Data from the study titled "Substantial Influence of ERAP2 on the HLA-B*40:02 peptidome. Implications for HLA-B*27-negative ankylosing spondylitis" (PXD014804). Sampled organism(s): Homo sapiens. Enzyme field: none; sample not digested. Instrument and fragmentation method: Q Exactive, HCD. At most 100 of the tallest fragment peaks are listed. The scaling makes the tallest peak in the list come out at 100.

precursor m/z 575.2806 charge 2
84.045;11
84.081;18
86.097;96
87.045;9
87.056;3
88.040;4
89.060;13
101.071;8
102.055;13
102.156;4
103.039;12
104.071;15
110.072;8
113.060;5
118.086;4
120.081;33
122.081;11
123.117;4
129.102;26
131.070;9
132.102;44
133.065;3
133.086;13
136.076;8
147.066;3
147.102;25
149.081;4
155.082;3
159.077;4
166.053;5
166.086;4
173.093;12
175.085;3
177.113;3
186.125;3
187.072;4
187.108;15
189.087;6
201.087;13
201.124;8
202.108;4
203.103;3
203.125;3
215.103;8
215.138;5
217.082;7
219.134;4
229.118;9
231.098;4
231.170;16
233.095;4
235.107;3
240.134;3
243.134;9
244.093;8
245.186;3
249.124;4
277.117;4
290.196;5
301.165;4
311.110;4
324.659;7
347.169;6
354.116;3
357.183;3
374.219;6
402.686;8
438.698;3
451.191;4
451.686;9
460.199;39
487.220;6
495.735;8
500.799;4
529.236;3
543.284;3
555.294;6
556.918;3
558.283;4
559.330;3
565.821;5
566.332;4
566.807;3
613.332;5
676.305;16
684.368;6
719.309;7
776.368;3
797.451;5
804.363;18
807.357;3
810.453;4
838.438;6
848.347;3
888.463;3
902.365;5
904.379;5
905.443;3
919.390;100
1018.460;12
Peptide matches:
1) AERDGFQDVL, near certain
Modifications: none
Calculated mass: 1148.5462 Da
Mass error: +0.4 ppm
Backbone bonds with an ion: 6 of 9
From protein: Patatin-like phospholipase domain-containing protein 6 (PNPLA6, Q8IY17)
Position in protein: 27-36
Taxon: Homo sapiens
Observed mass: 1148.547 Da
Order not shown by the fragments: A1-E2, R3-G5
What each peak is: 84.045: Imm-E-H2O, 86.097: Imm-L/I, 88.040: Imm-D, 101.071: Imm-Q, 102.055: Imm-E, 120.081: Imm-F, 132.102: y1, 173.093: a2, 187.108: internal DV-CO, 201.087: b2, 215.103: internal DV, 231.170: y2, 244.093: internal QD, 402.686: b7^2+, 451.191: b8-H2O^2+, 451.686: b8-NH3^2+, 460.199: b8^2+, 529.236: b5, 676.305: b6, 776.368: a7, 804.363: b7, 902.365: b8-NH3, 919.390: b8, 1018.460: b9